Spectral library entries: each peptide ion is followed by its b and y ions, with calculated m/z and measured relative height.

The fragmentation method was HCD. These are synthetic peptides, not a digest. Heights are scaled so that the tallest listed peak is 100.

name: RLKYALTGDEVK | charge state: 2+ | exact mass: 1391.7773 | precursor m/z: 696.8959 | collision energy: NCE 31
m/z,rel_int (%),label
147.113,84,y1
246.181,76,y2
270.192,8,b2
375.224,22,y3
509.788,42,b9(2+)
547.272,12,y5
574.309,89,b10(2+)
623.843,40,b11(2+)
648.320,19,y6
745.472,19,b6
846.520,9,b7
1018.568,63,b9
1147.611,100,b10
1236.683,8,y11
1246.679,43,b11
//

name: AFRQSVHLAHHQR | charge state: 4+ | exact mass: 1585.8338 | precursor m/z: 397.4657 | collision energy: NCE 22
m/z,rel_int (%),label
175.119,5,y1
220.622,100,y3(2+)
289.151,6,y4(2+)
295.656,6,b5(2+)
300.163,35,y7(3+)
303.178,23,y2
324.670,8,y5(2+)
333.186,3,y8(3+)
345.190,1,b6(2+)
362.197,3,y9(3+)
375.214,1,b3
381.212,36,y6(2+)
383.209,18,b10(3+)
413.720,21,b7(2+)
428.895,5,b11(3+)
440.236,23,y3
449.741,92,y7(2+)
456.917,17,y11(3+)
470.262,10,b8(2+)
471.581,4,b12(3+)
499.276,5,y8(2+)
503.272,3,b4
505.780,19,b9(2+)
505.940,27,y12(3+)
542.792,4,y9(2+)
574.310,36,b10(2+)
577.295,4,y4
590.305,16,b5
648.332,10,y5
689.373,16,b6
761.417,3,y6
826.432,1,b7
1010.553,8,b9
//

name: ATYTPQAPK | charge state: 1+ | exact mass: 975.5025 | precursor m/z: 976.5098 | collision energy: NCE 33
m/z,rel_int (%),label
147.113,4,y1
173.092,3,b2
244.166,22,y2
315.203,28,y3
336.155,4,b3
437.203,21,b4
443.261,4,y4
534.256,2,b5
540.314,100,y5
641.362,12,y6
662.314,8,b6
733.352,15,b7
804.425,4,y7
//

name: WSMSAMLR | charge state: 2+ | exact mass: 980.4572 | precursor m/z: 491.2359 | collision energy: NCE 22
m/z,rel_int (%),label
175.119,6,y1
274.119,45,b2
288.203,8,y2
354.680,5,y6(2+)
405.159,2,b3
419.243,14,y3
490.281,20,y4
492.191,2,b4
577.313,54,y5
708.353,100,y6
795.385,62,y7
//

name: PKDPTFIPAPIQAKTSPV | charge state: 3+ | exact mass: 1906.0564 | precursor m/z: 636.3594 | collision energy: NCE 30
m/z,rel_int (%),label
118.086,4,y1
215.139,41,y2
226.155,7,b2
302.171,5,y3
341.182,8,b3
343.679,4,b6(2+)
365.708,2,y7(2+)
400.221,7,b7(2+)
422.250,2,y8(2+)
448.747,5,b8(2+)
470.777,100,y9(2+)
484.266,9,b9(2+)
506.295,5,y10(2+)
531.314,10,y5
532.792,6,b10(2+)
554.822,35,y11(2+)
602.351,21,y6
611.364,6,y12(2+)
653.364,3,b12(2+)
686.351,25,b6
730.409,35,y7
799.435,61,b7
843.493,12,y8
846.970,5,b16(2+)
896.488,2,b8
940.546,43,y9
967.525,29,b9
1011.583,6,y10
1108.636,20,y11
1177.662,1,b11
//

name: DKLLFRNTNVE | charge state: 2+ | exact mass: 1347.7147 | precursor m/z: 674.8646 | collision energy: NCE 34
m/z,rel_int (%),label
148.060,31,y1
244.129,81,b2
247.129,31,y2
357.213,68,b3
361.172,2,y3
444.259,2,b7(2+)
470.297,18,b4
494.782,10,b8(2+)
551.804,32,b9(2+)
601.338,15,b10(2+)
617.366,10,b5
732.363,27,y6
773.467,6,b6
879.432,75,y7
887.510,6,b7
988.557,7,b8
992.516,100,y8
1102.600,27,b9
1105.600,71,y9
1201.669,2,b10
//

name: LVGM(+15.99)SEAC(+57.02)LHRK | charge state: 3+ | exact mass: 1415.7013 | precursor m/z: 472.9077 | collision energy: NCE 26
m/z,rel_int (%),label
213.160,10,b2
303.214,2,y2
392.716,2,y6(2+)
440.273,3,y3
500.753,9,y8(2+)
553.357,1,y4
574.271,4,y9(2+)
602.782,100,y10(2+)
652.316,20,y11(2+)
713.388,2,y5
784.425,3,y6
1000.499,4,y8
//

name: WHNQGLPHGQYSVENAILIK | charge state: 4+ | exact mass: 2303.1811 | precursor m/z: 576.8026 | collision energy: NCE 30
m/z,rel_int (%),label
147.113,39,y1
187.144,4,y3(2+)
260.197,33,y2
324.146,53,b2
368.680,4,b6(2+)
373.281,47,y3
469.218,14,b12(3+)
485.736,4,b8(2+)
486.365,36,y4
514.246,11,b9(2+)
557.402,29,y5
566.247,4,b4
578.276,100,b10(2+)
623.268,12,b5
659.807,82,b11(2+)
671.445,80,y6
703.323,72,b12(2+)
736.353,36,b6
752.858,24,b13(2+)
800.488,79,y7
817.379,22,b14(2+)
874.400,20,b15(2+)
899.556,13,y8
909.919,20,b16(2+)
//

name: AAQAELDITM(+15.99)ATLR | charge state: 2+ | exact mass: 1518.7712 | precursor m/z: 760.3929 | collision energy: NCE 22
m/z,rel_int (%),label
143.081,8,b2
175.119,14,y1
271.140,42,b3
288.203,17,y2
342.177,34,b4
389.251,18,y3
460.288,21,y4
471.220,54,b5
584.304,51,b6
607.323,26,y5
625.326,3,y11(2+)
689.356,44,y12(2+)
699.331,29,b7
708.371,81,y6
724.874,5,y13(2+)
812.415,31,b8
821.455,34,y7
913.463,10,b9
936.482,100,y8
1049.566,74,y9
1060.498,5,b10
1131.535,6,b11
1178.609,42,y10
1232.583,7,b12
1249.646,41,y11
1345.667,2,b13
//

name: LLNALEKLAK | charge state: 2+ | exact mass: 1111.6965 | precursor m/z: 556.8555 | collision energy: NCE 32
m/z,rel_int (%),label
147.113,15,y1
218.150,11,y2
227.175,43,b2
331.234,8,y3
341.218,19,b3
386.750,4,y7(2+)
391.742,2,b7(2+)
412.255,13,b4
443.771,41,y8(2+)
459.329,14,y4
500.314,34,y9(2+)
525.340,2,b5
588.372,22,y5
654.382,2,b6
701.456,34,y6
772.493,32,y7
782.477,4,b7
886.536,100,y8
895.561,5,b8
966.598,5,b9
999.620,10,y9
//

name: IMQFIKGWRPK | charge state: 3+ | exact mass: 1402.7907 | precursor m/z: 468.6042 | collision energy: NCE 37
m/z,rel_int (%),label
147.113,3,y1
244.166,12,y2
245.132,4,b2
322.187,2,y5(2+)
373.190,3,b3
386.235,15,y6(2+)
400.267,6,y3
442.777,3,y7(2+)
516.311,8,y8(2+)
520.259,2,b4
580.340,4,y9(2+)
586.346,10,y4
643.367,100,y5
645.861,12,y10(2+)
771.462,71,y6
884.547,35,y7
1031.615,28,y8
1159.673,2,y9
//

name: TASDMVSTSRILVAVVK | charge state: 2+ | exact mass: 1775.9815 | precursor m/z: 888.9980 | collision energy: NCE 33
m/z,rel_int (%),label
147.113,87,y1
173.092,41,b2
246.181,100,y2
260.124,10,b3
345.250,29,y3
375.151,39,b4
416.287,50,y4
506.192,18,b5
515.355,13,y5
518.740,39,b10(2+)
575.282,41,b11(2+)
605.260,14,b6
628.439,3,y6
631.824,48,b12(2+)
681.358,38,b13(2+)
701.926,27,y13(2+)
716.877,26,b14(2+)
766.411,4,b15(2+)
802.956,14,y15(2+)
838.474,4,y16(2+)
984.656,11,y9
1036.473,14,b10
1085.704,9,y10
1149.557,26,b11
1172.736,51,y11
1262.641,37,b12
1271.805,28,y12
1361.709,26,b13
1402.845,8,y13
1432.746,54,b14
1531.815,47,b15
1604.904,3,y15
1630.883,20,b16
//

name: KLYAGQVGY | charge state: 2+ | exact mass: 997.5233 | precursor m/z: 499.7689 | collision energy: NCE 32
m/z,rel_int (%),label
182.081,100,y1
239.103,85,y2
242.186,5,b2
331.187,5,b6(2+)
338.171,9,y3
405.250,10,b3
476.287,13,b4
533.308,13,b5
661.367,66,b6
760.435,24,b7
817.457,15,b8
//